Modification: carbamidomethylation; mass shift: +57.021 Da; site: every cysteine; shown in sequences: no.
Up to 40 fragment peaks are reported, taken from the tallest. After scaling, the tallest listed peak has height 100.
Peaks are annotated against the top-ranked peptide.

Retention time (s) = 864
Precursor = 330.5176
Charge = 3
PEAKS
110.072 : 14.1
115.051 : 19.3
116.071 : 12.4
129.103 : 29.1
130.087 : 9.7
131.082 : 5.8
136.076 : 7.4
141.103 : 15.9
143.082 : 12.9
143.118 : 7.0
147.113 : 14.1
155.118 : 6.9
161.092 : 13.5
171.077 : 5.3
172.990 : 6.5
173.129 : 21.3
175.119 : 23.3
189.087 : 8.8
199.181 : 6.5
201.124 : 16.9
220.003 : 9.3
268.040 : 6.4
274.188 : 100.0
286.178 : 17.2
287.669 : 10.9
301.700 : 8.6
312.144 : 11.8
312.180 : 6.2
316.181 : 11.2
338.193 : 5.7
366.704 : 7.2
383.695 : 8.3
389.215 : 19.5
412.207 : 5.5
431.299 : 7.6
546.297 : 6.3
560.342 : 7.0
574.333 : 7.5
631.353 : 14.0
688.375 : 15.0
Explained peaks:
175.119: y1 +R
274.188: y2 +V
389.215: y3 +D
631.353: y4 +K[+114.0429]
316.181: y4++
688.375: y5 +G
201.124: b2 +LS
173.129: a2
161.092: internal ST-CO
171.077: internal ST-H2O
189.087: internal ST
Suggested sequence: LSTGK[+114.0429]DVR, firm
Mods: a diglycine remnant of ubiquitin on K5
Elemental formula: C40H72N14O15
Monoisotopic mass: 988.5302 Da
Bond coverage: 6 of 7
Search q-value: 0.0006
Source protein: Ubiquitin domain-containing protein 1 (UBTD1, Q9HAC8)
Position in protein: 155-162
Order not fixed by the main ion series: L1-S2

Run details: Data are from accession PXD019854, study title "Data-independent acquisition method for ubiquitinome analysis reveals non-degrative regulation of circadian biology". Organism: Homo sapiens. Sample conditions: strain: U2OS; material: cells; treatment: MG132 (proteasome inhibitor); dose: 10 µM; time: 4 h; medium: DMEM with 10% fetal bovine serum; extract: diGly (K-ε-GG) antibody enrichment; fraction: pool P1. The peptides come from proteins digested with trypsin. The peptide ions were fragmented by HCD; the mass spectrometer was Q Exactive.